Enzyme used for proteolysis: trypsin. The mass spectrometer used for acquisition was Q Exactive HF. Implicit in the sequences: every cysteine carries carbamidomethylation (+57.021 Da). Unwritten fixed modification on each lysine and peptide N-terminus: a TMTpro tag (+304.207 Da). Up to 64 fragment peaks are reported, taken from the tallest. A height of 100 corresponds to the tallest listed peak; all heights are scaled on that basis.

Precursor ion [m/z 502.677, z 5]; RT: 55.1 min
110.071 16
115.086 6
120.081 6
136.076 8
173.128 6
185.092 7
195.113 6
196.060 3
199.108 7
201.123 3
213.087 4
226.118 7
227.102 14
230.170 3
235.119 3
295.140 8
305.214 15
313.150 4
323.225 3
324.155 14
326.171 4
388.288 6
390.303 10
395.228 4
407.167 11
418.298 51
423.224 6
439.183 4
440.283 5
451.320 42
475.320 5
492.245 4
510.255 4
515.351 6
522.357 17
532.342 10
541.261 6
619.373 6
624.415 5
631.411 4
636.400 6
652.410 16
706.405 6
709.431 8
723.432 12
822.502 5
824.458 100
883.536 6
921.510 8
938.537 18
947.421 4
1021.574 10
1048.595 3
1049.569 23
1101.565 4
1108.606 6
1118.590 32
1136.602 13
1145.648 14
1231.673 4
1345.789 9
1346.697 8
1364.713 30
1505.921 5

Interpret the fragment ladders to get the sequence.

Precursor neutral mass is 2508.349 Da (m/z 502.677, charge state 5+).

The y ions, taken from the C-terminus, build up from water plus a proton (19.018):
y1 451.320: +432.302 = K(+304.21)
y2 522.357: +71.037 = A
y3 636.400: +114.043 = N
y4 723.432: +87.032 = S
y5 822.502: +99.070 = V
y7 1048.595: +226.093 = a mass that would fit E + P
y8 1145.648: +97.053 = P
The last y ion falls 1363.71 short of MH+, which corresponds to a gap, not read here

b ladder (N-terminus first), start = proton (1.007):
b1 418.298: +417.291 = L/I with the terminal +304.21
b2 515.351: +97.053 = P
b3 652.410: +137.059 = H
b4 709.431: +57.021 = G
b5 824.458: +115.027 = D
b6 921.510: +97.052 = P
b7 1049.569: +128.059 = Q
b8 1136.602: +87.033 = S
b10 1364.713: +228.111 = a mass that would fit D + L/I, or E + V, or M + P

That gives LPHGDPQS{228.111}P{226.093}VSNAK; these steps do not settle the rest. L = Leu or Ile.

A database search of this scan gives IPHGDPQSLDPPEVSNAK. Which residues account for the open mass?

LD accounts for the 228.111 gap (calc. 228.111).
PE accounts for the 226.093 gap (calc. 226.095).
Its calculated mass is 2508.347 Da, and the precursor gives 2508.349.

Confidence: 99%
Explained peaks: 110.071: immonium H, 173.128: internal SL-CO, 185.092: internal DP-CO, 195.113: internal PP, 199.108: internal PE-CO, 201.123: internal SL, 213.087: internal DP, 226.118: internal PQ, 227.102: internal PE, 235.119: internal PH, 295.140: internal PQS-H2O, 305.214: whole tag, 313.150: internal PQS, 324.155: internal PPE, 326.171: internal LDP, 390.303: a1+, 407.167: internal PHGD, 418.298: b1+, 423.224: internal LDPP, 439.183: internal DPPE, 451.320: y1+, 510.255: internal PPEVS, 515.351: b2+, 522.357: y2+, 541.261: internal PQSLD, 619.373: y3-NH3+, 624.415: a3+, 636.400: y3+, 652.410: b3+, 706.405: y4-NH3+, 709.431: b4+, 723.432: y4+, 822.502: y5+, 824.458: b5+, 921.510: b6+, 1021.574: a7+, 1048.595: y7+, 1049.569: b7+, 1108.606: a8+, 1118.590: b8-H2O+, 1136.602: b8+, 1145.648: y8+, 1231.673: b9-H2O+, 1346.697: b10-H2O+, 1364.713: b10+